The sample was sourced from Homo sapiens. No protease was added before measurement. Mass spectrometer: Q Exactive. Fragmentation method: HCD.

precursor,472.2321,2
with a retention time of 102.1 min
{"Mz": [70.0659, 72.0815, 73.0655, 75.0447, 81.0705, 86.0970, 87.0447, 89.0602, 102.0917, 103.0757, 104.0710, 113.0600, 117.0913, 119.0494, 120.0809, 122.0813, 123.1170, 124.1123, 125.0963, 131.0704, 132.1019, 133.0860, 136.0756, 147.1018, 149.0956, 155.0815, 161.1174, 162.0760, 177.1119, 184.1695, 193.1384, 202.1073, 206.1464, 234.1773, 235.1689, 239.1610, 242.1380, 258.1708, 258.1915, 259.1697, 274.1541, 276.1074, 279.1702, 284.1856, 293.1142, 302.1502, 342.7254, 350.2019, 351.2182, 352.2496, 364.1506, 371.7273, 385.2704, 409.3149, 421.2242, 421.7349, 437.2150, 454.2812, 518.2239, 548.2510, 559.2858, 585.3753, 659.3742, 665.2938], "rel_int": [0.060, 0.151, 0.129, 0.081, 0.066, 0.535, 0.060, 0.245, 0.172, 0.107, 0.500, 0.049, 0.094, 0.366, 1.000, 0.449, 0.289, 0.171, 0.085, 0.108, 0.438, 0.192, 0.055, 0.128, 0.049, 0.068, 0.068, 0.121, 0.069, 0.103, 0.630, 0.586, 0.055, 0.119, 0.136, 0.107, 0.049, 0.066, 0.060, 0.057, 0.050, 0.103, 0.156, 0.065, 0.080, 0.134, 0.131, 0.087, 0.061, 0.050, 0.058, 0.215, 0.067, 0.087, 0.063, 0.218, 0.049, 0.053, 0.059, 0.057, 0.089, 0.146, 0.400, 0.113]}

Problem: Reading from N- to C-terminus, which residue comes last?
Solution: L/I (leucine or isoleucine).

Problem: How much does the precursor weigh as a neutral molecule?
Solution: The m/z less the proton mass (1.00728), all multiplied by 2, is 942.450 Da.

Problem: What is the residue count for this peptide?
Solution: Its length is 8 residues.

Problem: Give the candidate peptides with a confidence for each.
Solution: YEAPGFFL (95%)

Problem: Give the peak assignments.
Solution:
70.0659: immonium P
86.0970: immonium L/I
120.0809: immonium F
132.1019: y1
136.0756: immonium Y
279.1702: y2
293.1142: b2
302.1502: int. PGF
364.1506: b3
518.2239: b5
665.2938: b6